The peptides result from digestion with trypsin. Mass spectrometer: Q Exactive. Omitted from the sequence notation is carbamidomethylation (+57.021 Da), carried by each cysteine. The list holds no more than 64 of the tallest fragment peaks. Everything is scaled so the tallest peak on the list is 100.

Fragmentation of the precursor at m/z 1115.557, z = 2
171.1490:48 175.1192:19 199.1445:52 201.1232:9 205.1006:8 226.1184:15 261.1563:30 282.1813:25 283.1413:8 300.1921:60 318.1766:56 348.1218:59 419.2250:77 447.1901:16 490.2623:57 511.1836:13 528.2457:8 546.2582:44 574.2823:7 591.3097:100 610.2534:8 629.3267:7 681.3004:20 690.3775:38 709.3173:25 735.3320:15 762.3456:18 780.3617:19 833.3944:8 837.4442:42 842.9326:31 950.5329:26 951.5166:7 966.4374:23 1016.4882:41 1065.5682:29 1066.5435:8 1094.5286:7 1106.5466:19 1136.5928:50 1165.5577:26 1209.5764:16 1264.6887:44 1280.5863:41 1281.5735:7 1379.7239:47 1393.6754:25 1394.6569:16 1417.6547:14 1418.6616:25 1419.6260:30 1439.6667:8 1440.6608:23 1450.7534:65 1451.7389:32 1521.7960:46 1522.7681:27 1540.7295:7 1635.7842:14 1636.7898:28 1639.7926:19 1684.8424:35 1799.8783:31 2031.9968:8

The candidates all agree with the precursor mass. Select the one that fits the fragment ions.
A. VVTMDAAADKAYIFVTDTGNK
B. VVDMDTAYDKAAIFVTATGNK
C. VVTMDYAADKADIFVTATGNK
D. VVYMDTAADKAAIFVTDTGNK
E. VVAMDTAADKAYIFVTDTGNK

VVTMDYAADKADIFVTATGNK, option C.

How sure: 99%
Peak assignments: 171.1490 is a2, 199.1445 is b2, 201.1232 is internal VT, 261.1563 is y2, 282.1813 is b3-H2O, 300.1921 is b3, 318.1766 is y3, 348.1218 is internal TMD, 419.2250 is y4, 447.1901 is internal VTMD, 490.2623 is y5, 511.1836 is internal TMDY, 528.2457 is b5-H2O, 546.2582 is b5, 574.2823 is y6-NH3, 591.3097 is y6, 690.3775 is y7, 709.3173 is b6, 762.3456 is b7-H2O, 780.3617 is b7, 833.3944 is b8-H2O, 837.4442 is y8, 842.9326 is y16^2, 950.5329 is y9, 966.4374 is b9, 1016.4882 is y19^2, 1065.5682 is y10, 1094.5286 is b10, 1106.5466 is precursor-H2O^2, 1136.5928 is y11, 1165.5577 is b11, 1264.6887 is y12, 1280.5863 is b12, 1379.7239 is y13, 1393.6754 is b13, 1450.7534 is y14, 1521.7960 is y15, 1540.7295 is b14, 1639.7926 is b15, 1684.8424 is y16, 1799.8783 is y17, 2031.9968 is y19